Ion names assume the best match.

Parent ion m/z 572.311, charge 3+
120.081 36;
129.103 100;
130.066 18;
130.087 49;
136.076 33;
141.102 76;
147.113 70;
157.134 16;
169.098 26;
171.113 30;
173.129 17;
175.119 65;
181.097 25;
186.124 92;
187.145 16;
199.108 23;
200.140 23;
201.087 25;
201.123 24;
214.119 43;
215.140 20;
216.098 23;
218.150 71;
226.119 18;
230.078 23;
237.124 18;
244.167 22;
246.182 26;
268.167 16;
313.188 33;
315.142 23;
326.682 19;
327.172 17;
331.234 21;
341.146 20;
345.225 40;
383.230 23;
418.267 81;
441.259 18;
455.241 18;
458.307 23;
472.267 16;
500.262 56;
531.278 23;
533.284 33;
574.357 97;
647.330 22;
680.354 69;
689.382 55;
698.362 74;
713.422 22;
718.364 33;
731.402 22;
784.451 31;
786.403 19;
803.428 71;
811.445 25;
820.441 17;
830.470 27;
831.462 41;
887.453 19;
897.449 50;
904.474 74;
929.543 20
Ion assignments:
y1-H2O 129.103
y1-NH3 130.087
internal AP-CO 141.102
y1 147.113
internal AP 169.098
internal PT-CO 171.113
internal PT-H2O 181.097
b1 186.124
internal TI-CO 187.145
internal PT 199.108
y2-H2O 200.140
y2-NH3 201.123
internal TI 215.140
internal TN 216.098
y2 218.150
internal GAP 226.119
internal ND 230.078
y3 331.234
internal APTI 383.230
y4 418.267
a4 472.267
b4 500.262
y6 574.357
b6-H2O 680.354
y7 689.382
b6 698.362
y8-NH3 786.403
y8 803.428
b7 811.445
y9-NH3 887.453
y9 904.474
Likeliest peptide: [Carbamidomethyl]-KWGAPTITNDGVSIAK
ID confidence: moderate
Next best: K[Carbamidomethyl]WGAPTITNDGVSIAK - very low
Organism: Streptomyces peucetius; Measured neutral mass: 1713.911 Da

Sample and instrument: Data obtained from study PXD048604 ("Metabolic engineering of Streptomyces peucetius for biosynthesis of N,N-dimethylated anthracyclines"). The sample was taken from Streptomyces peucetius subsp. caesius. Proteins were cut into peptides with trypsin. Fragmentation was carried out by HCD, with Q Exactive HF as the instrument.